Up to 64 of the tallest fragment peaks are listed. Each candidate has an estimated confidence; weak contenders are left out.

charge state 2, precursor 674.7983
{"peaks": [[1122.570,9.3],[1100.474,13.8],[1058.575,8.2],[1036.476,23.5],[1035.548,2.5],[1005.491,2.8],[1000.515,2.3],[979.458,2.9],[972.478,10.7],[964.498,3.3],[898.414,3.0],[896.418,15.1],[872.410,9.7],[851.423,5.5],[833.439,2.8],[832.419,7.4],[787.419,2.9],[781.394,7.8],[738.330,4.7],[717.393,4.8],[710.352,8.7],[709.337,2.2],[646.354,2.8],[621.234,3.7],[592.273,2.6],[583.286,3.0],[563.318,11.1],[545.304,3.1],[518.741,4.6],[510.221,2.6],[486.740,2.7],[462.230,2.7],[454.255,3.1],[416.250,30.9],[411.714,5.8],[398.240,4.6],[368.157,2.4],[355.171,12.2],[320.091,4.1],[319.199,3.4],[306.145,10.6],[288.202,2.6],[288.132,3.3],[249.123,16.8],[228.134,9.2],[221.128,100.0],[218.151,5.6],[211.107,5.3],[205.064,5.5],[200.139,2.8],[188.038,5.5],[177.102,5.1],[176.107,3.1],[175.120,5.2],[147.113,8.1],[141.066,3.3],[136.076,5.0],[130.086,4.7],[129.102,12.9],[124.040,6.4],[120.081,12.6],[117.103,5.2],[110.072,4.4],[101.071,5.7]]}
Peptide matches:
#1 TFGM(ox)DAM(ox)FPTAK (99%)
Formula: C59H89N13O19S2 | Precursor mass error: -1.4 ppm | Share of listed intensity explained: 65% | Backbone bonds with an ion: 10 of 11 | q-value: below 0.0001 | Protein: Pyruvate dehydrogenase E1 component (aceE, Q0RFQ0) | Order taken from the database: T1-F2
Peaks accounted for: a2 (221.13), y4 (416.25), y10-CH4SO (1036.48), b2 (249.12), y8 (896.42), y10 (1100.47), y1-H2O (129.10), Imm-F (120.08), y5 (563.32), b3 (306.15), y6 (710.35), y1 (147.11), y7 (781.39), y8-CH4SO (832.42), y2 (218.15), int(GM(ox)) (205.06), y7-CH4SO (717.39), y1-NH3 (130.09), y4-H2O (398.24), int(GM(ox)D) (320.09), b6-H2O (621.23), y3 (319.20), b3-H2O (288.13), y5-H2O (545.30), y9-CH4SO (979.46), y6-CH4SO (646.35), y2-H2O (200.14)
Further peaks fit a co-eluting peptide: VQSALLEVM(ox)SEK [z=2] - b2 (228.13), y4 (510.22), y6 (738.33), y7 (851.42), y8 (964.50), y10 (1122.57)

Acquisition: Origin (species): Frankia alni ACN14a. Sample conditions: strain: ACN14a. The protein sample was treated with trypsin for digestion. The peptides were measured on Q Exactive.